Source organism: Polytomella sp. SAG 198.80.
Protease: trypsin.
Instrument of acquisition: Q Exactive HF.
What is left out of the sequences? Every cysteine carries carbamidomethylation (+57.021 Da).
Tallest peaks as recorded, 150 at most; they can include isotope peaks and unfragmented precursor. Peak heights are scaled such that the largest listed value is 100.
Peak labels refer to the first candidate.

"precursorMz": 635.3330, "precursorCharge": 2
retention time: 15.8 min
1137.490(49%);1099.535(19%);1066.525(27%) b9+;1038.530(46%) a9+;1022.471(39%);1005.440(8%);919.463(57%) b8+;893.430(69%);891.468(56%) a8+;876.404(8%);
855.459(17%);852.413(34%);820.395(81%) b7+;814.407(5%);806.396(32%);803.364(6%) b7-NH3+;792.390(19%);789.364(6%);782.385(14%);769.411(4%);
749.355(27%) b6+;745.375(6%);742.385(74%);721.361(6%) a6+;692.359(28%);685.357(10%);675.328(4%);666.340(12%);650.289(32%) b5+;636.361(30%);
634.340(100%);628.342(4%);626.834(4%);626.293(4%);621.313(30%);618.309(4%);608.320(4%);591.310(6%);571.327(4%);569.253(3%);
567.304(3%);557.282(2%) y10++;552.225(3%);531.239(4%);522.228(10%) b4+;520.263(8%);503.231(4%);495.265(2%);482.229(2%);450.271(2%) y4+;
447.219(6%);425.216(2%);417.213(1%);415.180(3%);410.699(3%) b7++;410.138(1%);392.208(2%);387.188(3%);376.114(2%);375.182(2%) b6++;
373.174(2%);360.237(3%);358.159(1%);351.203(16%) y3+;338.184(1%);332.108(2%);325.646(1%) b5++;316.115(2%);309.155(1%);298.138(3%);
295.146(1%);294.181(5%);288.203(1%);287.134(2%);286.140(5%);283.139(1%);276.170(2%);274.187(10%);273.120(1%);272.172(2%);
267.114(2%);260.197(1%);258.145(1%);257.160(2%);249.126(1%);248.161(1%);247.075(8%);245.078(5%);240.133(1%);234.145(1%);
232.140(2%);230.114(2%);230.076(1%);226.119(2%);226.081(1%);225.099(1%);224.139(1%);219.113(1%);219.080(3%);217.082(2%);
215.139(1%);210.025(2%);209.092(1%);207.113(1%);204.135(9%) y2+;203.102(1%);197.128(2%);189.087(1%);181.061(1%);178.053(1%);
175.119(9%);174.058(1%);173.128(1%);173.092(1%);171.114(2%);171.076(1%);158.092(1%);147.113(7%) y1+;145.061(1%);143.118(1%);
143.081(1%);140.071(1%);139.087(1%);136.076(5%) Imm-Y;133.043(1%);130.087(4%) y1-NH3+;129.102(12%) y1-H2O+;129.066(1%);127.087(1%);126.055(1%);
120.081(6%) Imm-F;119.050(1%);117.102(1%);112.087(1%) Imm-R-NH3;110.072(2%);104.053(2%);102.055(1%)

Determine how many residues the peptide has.
Residues: 11.

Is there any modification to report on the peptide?
Negative.

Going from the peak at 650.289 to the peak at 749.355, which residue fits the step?
The difference is 99.066, which corresponds to valine (V), residue mass 99.068.

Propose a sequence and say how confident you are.
- RYSDQVAVFGK [0.99]

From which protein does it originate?
Ubiquitin-like 1-activating enzyme E1A (PPAR00522_LOCUS17357, A0A7S0VEH5, Polytomella parva), residues 452 to 462.